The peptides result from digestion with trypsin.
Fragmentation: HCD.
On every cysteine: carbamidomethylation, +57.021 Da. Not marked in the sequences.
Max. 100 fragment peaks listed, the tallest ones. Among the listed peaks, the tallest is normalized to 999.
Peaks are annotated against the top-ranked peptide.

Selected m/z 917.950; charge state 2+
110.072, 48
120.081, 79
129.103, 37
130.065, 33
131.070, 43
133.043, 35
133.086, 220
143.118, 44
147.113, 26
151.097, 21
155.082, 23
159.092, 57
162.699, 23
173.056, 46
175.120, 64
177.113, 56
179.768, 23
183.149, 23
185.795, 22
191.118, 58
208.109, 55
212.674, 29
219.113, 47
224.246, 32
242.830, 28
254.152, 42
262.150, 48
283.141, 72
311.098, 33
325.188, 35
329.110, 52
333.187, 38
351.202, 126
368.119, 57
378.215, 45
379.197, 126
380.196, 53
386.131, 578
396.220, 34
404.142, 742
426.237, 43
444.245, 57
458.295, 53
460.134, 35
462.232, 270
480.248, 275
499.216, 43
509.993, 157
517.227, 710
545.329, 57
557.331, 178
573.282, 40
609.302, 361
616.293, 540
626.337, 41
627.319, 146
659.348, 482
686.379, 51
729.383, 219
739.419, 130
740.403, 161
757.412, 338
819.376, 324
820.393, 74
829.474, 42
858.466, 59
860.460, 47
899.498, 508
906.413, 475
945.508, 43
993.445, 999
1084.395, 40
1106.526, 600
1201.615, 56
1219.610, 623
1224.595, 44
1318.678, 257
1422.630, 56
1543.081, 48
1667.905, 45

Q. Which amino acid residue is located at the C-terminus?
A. That is arginine (R).

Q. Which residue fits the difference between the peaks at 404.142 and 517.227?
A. The gap equals 113.085 and corresponds to leucine or isoleucine (L/I), which has a residue mass of 113.084.

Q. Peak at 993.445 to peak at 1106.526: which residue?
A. Here the gap is 113.081, a match for leucine or isoleucine (L/I) with its residue mass of 113.084.

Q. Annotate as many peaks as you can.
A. 175.120 y1, 262.150 y2, 333.187 y3, 659.348 y6, 819.376 y7, 906.413 y8, 993.445 y9, 1106.526 y10, 1219.610 y11, 1318.678 y12, 173.056 b1, 404.142 b4, 517.227 b5, 616.293 b6, 729.383 b7, 1201.615 y11-H2O, 329.110 b3-H2O, 386.131 b4-H2O, 499.216 b5-H2O, 133.043 imm(C(cam))

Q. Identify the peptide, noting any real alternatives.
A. [+43.0058]-ESSGLVLLSSCPQTASR (very high, 99%)

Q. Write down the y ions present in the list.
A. y1, y2, y3, y6, y7, y8, y9, y10, y11 and y12.

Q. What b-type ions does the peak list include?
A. b1, b4, b5, b6 and b7.

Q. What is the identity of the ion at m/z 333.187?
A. The identity of the m/z 333.187 peak is y3: the last 3 residues (ASR), charge 1+.

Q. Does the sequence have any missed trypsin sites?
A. There are none.